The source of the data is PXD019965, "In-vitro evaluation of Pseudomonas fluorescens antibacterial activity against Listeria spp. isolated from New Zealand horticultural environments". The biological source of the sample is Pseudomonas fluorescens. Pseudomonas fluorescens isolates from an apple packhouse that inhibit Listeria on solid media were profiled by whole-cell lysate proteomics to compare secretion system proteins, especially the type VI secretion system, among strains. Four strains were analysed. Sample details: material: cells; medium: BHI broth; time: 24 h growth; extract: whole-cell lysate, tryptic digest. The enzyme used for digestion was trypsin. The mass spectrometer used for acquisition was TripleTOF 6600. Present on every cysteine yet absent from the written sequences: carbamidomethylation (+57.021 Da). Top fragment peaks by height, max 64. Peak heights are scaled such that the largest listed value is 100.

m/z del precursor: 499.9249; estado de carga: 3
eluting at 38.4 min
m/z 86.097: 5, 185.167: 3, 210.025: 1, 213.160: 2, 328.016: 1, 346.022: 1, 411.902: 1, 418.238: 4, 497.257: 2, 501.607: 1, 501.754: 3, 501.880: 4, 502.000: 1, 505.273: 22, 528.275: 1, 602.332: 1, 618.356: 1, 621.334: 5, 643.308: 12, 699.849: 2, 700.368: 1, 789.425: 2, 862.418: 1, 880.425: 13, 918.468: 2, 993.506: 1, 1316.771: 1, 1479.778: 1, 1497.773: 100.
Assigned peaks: {"imm L/I": 86.097, "a2": 185.167, "b2": 213.160, "y4": 418.238, "b9 2+": 497.257, "y5": 505.273, "y10 2+": 528.275, "y6": 618.356, "y12 2+": 643.308, "y13 2+": 699.849, "y8": 789.425, "b8-H2O": 862.418, "b8": 880.425, "y9": 918.468, "b9": 993.506, "p": 1497.773}
Candidate sequences:
- VLTEHEGNISATAR (very high, 99%)
Elemental formula: C62H104N20O23
Calculated mass: 1496.7583 Da
Bonds covered: 8 of 13
Precursor neutral mass: 1496.753 Da